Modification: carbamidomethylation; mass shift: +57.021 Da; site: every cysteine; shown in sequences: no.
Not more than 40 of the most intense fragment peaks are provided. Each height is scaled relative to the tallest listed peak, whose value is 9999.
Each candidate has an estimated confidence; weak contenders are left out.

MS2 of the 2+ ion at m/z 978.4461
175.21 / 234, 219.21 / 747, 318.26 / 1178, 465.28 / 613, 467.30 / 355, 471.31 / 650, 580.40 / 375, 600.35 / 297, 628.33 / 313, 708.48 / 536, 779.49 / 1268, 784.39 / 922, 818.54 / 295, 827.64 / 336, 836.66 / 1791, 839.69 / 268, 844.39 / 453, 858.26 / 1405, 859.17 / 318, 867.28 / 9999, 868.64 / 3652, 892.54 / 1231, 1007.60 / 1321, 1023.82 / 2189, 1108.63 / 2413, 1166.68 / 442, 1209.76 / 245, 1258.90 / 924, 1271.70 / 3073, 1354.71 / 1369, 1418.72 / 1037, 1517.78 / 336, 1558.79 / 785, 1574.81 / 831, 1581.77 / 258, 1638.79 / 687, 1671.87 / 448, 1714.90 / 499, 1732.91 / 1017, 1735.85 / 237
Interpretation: GYPGYM[Oxidation]YTDLAQLYER (99%)
Mass error: +0.3 ppm | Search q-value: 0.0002 | Precursor neutral mass: 1954.878 Da | Residues the ladder does not order: G1-Y2, Y14-E15
Assignments: {"y1": 175.21, "y3": 467.30, "y4": 580.40, "y5": 708.48, "y6": 779.49, "y7": 892.54, "y8": 1007.60, "y9": 1108.63, "y10": 1271.70, "y11": 1418.72, "y12": 1581.77, "y13": 1638.79, "y14": 1735.85, "y14++": 868.64, "b3": 318.26}

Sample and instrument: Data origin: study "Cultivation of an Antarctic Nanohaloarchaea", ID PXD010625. Conditions of this sample: run type: fraction series; organism: Candidatus Nanohaloarchaeum antarcticus with Halorubrum lacusprofundi (enrichment co-culture); material: cells (whole cell protein extract); extract: SDS-PAGE gel slice, in-gel trypsin digest; fraction: gel slice 52-95 kDa. Digest: trypsin. Spectra from Orbitrap Fusion Lumos. Fragment m/z values are accurate only to about 0.5.